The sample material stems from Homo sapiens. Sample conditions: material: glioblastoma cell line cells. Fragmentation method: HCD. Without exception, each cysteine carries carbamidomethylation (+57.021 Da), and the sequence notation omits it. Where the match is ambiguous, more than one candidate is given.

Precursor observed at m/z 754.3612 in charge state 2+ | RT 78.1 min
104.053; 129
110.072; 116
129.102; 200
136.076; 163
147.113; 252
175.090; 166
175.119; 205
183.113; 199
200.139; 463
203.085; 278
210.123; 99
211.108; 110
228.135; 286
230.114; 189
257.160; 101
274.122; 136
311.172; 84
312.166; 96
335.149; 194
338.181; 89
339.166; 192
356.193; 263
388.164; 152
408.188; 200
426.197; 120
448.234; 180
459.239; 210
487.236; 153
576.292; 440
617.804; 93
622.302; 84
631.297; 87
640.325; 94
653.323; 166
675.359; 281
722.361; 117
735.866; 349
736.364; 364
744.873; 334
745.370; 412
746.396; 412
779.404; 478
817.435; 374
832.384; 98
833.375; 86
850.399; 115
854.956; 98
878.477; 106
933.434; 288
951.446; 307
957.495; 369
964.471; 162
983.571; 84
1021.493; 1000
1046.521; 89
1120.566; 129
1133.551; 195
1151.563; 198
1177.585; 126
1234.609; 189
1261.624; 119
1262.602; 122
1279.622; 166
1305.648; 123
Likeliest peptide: MAAGGVGM[Oxidation]AAVQLCR
Est. probability: 0.99
Close rivals: none
PTMs: oxidation on M8; Elemental formula: C60H106N20O19S3; Calculated monoisotopic mass: 1506.7105 Da; Intensity explained: 50%; Taxon: Homo sapiens; Order not fixed by the main ion series: M1-A2
Peak labels:
y1: 175.12
y2: 335.15
y3: 448.23
y4: 576.29
y5: 675.36
y6: 746.40
y7: 817.44
y8: 964.47
y9: 1021.49
y10: 1120.57
y11: 1177.59
y12: 1234.61
y12 2+: 617.80
y13: 1305.65
y13 2+: 653.32
b2: 203.09
b3: 274.12
b5: 388.16
b6: 487.24
b10: 833.38
y9-CH4SO: 957.50
a2: 175.09
a6: 459.24
precursor-CH4SO 2+: 722.36
int VQ-CO: 200.14
int VQ: 228.14
M immonium: 104.05